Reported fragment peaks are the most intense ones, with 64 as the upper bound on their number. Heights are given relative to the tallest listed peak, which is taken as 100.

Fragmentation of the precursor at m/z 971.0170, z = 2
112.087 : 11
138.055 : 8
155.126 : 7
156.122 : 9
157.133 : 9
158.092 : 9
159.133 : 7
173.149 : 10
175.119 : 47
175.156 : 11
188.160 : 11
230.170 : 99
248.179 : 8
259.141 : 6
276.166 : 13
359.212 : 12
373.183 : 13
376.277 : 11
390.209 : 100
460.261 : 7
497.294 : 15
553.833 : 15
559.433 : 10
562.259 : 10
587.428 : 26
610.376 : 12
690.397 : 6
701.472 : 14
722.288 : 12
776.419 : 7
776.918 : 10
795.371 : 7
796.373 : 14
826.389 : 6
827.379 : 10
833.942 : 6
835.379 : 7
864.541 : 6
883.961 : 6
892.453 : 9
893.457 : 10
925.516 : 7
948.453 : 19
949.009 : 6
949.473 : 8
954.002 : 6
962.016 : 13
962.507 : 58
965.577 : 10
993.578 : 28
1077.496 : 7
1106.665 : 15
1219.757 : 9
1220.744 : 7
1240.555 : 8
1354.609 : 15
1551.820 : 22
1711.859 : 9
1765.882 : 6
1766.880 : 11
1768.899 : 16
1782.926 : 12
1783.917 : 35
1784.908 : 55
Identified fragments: y(1) 175.119, y(2) 276.166, y(3) 390.209, y(5) 562.259, y(6) 722.288, y(7) 835.379, y(8) 948.453, y(9) 1077.496, y(10) 1240.555, y(11) 1354.609, b(1) 587.428, b(2) 701.472, b(3) 864.541, b(4) 993.578, b(5) 1106.665, b(6) 1219.757, b(6)²⁺ 610.376, b(7)²⁺ 690.397, b(9) 1551.820, b(9)²⁺ 776.419, b(11)²⁺ 883.961, y(1)-NH3 158.092, y(2)-NH3 259.141, y(3)-NH3 373.183, a(1) 559.433, a(4) 965.577, parent-H2O²⁺ 962.016, parent-NH3²⁺ 962.507, immonium R-NH3 112.087, tag ion 230.170, b(9)²⁺ isotope 776.918
Sequence: [TMT6plex]-K[TMT6plex]NYELLC[Carbamidomethyl]GDNTR
Match confidence: secure, 99%
Other possibilities: none in contention
Mods: a TMT 6/10/11-plex tag on the N-terminus, a TMT 6/10/11-plex tag on K1 and carbamidomethylation on C7
Chemical formula: C77[13C]8H139N21[15N]2O26S
Calculated monoisotopic mass: 1940.0191 Da
Matched intensity: 62%
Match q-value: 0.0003
From protein: Serotransferrin (TF, Q29443)
Residues whose order the peaks leave open: G8-D9

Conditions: The sample derives from Bos taurus. Sample details: material: serum; time: 12-24 h after calving; mixed groups: retained placenta and physiologic puerperium samples plus pooled internal standard. The digest was prepared with trypsin. Instrument: Q Exactive.